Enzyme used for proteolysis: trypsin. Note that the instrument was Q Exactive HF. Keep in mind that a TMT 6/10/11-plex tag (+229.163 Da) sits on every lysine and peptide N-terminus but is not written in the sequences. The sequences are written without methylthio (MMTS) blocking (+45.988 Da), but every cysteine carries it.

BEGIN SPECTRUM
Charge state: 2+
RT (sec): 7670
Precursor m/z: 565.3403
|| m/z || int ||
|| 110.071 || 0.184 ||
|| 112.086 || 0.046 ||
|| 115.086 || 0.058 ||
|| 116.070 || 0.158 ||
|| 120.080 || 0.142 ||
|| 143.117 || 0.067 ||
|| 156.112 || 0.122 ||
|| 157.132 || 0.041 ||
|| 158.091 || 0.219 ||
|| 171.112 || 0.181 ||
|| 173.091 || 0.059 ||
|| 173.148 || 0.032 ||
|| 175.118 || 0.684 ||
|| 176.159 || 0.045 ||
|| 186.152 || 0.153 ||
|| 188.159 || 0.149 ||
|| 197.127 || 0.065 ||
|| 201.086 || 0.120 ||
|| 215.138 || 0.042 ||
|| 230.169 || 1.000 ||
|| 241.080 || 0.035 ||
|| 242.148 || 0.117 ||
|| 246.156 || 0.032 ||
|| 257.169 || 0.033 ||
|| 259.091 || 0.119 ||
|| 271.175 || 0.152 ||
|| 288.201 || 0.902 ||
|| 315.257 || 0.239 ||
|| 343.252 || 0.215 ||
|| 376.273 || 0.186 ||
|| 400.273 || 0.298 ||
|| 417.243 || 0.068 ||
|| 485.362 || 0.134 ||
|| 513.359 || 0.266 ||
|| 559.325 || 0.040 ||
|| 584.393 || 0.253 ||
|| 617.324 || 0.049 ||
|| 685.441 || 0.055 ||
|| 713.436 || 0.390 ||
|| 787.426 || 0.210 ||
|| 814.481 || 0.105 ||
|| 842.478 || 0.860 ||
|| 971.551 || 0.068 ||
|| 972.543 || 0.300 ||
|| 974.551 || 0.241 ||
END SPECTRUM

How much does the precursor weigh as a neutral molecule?
Result 1128.666 Da; calc: (m/z − 1.00728) × 2.

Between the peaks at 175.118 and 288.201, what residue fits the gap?
Difference 113.083, in line with leucine or isoleucine (L/I) (residue mass 113.084).

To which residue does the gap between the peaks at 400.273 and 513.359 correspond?
The peaks are 113.086 apart, matching leucine or isoleucine (L/I) with residue mass 113.084.

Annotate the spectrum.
{"175.118": "y1 +R", "288.201": "y2 +I", "417.243": "y3 +E", "617.324": "y5 +AE", "787.426": "y7 +GL", "343.252": "b1 +I", "400.273": "b2 +G", "513.359": "b3 +L", "584.393": "b4 +A", "713.436": "b5 +E", "842.478": "b6 +E", "158.091": "y1-NH3", "271.175": "y2-NH3", "315.257": "a1", "485.362": "a3", "685.441": "a5", "814.481": "a6", "143.117": "int(GL-CO)", "171.112": "int(GL)", "173.091": "int(AE-CO)", "201.086": "int(AE)", "241.080": "int(EE-H2O)", "242.148": "int(GLA)", "259.091": "int(EE)", "112.086": "R-NH3 immonium", "230.169": "whole tag"}

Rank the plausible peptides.
IGLAEEIR - very high

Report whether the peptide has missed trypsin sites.
No missed sites.

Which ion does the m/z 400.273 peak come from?
The peak at m/z 400.273 belongs to b2, i.e. the first 2 residues (IG), charge 1+.

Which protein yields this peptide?
Acetyl-CoA carboxylase 1 (Acaca, Q5SWU9, Mus musculus), residues 1723 to 1730; the same sequence is also encoded elsewhere (other genes: 1).

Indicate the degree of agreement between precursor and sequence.
The theoretical value, m/z 565.3426, yields a relative error of -4.0 ppm.